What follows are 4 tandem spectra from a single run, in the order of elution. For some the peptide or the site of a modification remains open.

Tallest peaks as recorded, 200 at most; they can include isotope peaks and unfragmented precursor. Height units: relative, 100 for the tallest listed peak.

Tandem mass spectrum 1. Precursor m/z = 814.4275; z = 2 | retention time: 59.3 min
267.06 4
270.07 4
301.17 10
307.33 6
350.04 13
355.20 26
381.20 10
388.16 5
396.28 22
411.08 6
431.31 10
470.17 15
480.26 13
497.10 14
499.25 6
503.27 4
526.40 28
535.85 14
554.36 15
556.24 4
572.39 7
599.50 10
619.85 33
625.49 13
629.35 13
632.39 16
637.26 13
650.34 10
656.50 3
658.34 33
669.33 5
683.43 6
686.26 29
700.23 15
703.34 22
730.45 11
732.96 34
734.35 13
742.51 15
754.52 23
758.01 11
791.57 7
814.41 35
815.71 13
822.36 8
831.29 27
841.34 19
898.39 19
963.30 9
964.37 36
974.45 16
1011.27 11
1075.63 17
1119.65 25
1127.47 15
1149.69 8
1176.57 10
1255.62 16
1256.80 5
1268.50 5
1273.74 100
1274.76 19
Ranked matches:
#1 ILQPTTE[+14.0157]QAQGHYK, probability 90%
Peaks accounted for: b3 at 355.20, y5 at 632.39, b6-NH3 or y11++ at 637.26, y6-NH3 at 686.26, y6 at 703.34, y13++ at 758.01, y7 at 831.29, y8 at 974.45, y9 at 1075.63, y10 at 1176.57, y11-H2O at 1255.62, y11-H2O iso1 at 1256.80, y11 at 1273.74, y11 iso1 at 1274.76

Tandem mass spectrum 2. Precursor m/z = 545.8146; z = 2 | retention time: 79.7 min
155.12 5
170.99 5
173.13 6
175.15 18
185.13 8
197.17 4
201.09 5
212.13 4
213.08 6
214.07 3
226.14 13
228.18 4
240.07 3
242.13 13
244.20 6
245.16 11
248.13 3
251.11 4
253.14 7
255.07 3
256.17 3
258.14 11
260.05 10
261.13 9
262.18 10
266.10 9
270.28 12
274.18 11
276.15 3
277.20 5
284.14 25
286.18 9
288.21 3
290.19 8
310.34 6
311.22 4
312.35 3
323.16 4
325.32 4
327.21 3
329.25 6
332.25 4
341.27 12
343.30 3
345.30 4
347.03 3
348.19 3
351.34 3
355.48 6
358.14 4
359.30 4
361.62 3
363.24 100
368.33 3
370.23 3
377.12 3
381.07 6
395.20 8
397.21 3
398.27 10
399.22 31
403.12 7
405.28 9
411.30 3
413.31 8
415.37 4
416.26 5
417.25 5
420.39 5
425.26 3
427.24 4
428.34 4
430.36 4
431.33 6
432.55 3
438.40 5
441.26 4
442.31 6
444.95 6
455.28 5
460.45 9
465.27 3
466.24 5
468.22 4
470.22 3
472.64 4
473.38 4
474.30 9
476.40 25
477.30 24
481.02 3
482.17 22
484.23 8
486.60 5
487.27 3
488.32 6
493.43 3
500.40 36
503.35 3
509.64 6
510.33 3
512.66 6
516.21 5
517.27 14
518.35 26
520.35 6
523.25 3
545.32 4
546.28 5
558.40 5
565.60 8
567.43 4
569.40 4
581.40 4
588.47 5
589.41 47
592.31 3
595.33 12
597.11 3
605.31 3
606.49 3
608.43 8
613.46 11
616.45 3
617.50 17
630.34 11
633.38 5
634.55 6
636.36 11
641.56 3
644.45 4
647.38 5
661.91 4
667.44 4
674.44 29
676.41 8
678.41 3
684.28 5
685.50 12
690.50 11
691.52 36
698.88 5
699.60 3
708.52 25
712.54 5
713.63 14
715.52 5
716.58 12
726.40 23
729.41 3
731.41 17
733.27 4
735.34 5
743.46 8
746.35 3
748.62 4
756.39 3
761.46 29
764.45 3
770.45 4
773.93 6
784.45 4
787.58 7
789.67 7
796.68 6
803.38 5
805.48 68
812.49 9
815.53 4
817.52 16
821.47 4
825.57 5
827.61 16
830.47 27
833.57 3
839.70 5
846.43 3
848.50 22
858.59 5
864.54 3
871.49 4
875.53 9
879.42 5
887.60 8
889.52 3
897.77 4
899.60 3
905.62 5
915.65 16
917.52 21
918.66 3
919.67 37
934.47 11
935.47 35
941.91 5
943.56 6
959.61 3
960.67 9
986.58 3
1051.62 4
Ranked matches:
#1 VAASSGVLMVR isolated at M+1, probability 99%
Peaks accounted for: y1 at 175.15, b3 at 242.13, y2 at 274.18, b4 at 329.25, b5-H2O at 398.27, y3 at 405.28, b5 at 416.26, b6-H2O at 455.28, y9++ at 460.45, y4-H2O at 500.40, y4 at 518.35, y5 at 617.50, b8-H2O at 667.44, y6 at 674.44, b8 at 685.50, y7-H2O at 743.46, y7 at 761.46, y8-H2O at 830.47, y8 at 848.50, b10 at 915.65, y9 at 919.67

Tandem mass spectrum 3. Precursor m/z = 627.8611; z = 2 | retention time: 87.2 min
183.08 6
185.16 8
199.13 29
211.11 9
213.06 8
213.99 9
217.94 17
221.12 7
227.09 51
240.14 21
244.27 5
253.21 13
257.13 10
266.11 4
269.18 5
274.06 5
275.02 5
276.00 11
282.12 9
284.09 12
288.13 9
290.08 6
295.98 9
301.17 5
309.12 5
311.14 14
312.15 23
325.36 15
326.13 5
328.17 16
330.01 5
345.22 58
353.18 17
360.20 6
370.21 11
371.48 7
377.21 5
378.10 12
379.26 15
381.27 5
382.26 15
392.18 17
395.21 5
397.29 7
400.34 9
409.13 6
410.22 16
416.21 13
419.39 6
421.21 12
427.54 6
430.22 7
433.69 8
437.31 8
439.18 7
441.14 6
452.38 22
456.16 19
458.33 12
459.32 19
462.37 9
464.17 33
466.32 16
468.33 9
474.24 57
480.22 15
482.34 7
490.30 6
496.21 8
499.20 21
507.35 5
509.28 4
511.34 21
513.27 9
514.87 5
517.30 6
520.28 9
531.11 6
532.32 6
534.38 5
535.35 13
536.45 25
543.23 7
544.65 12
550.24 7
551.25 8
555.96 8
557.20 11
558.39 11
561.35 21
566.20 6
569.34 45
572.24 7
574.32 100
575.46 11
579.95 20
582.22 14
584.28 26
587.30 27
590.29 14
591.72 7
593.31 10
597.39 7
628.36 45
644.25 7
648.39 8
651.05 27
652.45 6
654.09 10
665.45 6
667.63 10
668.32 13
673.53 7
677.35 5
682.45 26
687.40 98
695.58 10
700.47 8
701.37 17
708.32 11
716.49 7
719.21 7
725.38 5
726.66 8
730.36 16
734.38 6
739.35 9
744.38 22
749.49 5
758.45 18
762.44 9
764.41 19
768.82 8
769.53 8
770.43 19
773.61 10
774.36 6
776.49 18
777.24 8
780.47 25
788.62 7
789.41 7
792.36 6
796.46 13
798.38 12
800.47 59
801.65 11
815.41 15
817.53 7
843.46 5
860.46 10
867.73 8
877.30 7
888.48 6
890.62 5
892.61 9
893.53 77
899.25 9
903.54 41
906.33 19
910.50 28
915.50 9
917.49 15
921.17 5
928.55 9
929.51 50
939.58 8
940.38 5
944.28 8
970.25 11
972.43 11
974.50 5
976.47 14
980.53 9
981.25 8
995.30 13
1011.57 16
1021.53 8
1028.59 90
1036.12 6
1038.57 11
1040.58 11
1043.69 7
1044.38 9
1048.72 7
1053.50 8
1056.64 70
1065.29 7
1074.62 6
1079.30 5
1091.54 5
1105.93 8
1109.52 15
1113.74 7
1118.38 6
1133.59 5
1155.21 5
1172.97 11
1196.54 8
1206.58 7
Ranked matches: no confident match

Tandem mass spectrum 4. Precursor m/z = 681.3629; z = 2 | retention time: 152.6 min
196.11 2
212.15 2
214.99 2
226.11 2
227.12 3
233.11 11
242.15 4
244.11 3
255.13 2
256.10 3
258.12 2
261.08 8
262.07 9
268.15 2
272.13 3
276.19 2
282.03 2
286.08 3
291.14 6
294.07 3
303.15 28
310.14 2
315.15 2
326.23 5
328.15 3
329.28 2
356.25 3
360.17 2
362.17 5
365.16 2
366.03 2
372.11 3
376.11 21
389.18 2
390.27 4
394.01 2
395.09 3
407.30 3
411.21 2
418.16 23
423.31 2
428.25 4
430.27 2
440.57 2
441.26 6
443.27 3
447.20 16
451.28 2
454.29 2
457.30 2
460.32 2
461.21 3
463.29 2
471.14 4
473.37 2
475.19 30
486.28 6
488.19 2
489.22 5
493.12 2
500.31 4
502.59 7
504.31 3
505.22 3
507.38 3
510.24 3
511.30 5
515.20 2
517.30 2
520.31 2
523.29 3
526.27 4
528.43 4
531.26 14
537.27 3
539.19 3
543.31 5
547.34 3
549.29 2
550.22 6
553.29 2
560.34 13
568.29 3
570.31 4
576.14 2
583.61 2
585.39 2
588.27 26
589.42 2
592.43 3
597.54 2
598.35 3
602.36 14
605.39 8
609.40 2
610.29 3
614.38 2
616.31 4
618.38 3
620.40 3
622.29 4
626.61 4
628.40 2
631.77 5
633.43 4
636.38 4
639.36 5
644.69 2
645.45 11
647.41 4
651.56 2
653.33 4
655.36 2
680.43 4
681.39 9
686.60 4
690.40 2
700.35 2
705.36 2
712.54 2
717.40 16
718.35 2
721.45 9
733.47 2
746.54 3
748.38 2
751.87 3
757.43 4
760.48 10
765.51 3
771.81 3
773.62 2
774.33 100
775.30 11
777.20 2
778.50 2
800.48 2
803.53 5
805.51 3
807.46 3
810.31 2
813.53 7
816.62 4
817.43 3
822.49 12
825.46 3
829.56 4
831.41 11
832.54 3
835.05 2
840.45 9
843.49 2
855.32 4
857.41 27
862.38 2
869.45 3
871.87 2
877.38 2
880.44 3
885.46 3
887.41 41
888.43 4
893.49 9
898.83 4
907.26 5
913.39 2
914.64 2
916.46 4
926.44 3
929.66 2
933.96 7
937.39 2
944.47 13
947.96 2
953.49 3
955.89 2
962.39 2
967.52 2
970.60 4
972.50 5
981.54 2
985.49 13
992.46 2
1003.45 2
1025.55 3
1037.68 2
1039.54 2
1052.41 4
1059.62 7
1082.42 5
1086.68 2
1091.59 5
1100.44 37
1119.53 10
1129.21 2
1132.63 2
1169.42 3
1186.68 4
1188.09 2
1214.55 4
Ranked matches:
#1 IFN[+0.9840]VLGDAIDQR, probability 60%
Peaks accounted for: a2 at 233.11, b2 at 261.08, y2 at 303.15, b3 at 376.11, y3 at 418.16, a4 at 447.20, b4-H2O at 457.30, b4 at 475.19, y4 at 531.26, a5 at 560.34, b5-H2O at 570.31, b5 at 588.27, b5 iso1 at 589.42, y5 at 602.36, b6 at 645.45, y6 at 717.40, y6 iso1 at 718.35, b7 at 760.48, y7 at 774.33, y7 iso1 at 775.30, b8 at 831.41, b8 iso1 at 832.54, y8-H2O at 869.45, y8 at 887.41, y8 iso1 at 888.43, b9-H2O at 926.44, b9 at 944.47

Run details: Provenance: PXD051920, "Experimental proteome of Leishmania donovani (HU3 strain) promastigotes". The sample is from Leishmania donovani. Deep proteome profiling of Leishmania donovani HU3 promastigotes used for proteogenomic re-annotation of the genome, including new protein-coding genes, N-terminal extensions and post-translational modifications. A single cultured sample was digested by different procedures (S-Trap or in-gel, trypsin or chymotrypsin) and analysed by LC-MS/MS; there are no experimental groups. Digest: trypsin. Measured on LTQ Orbitrap Velos. The fragment scans are low resolution (about ±0.5 m/z).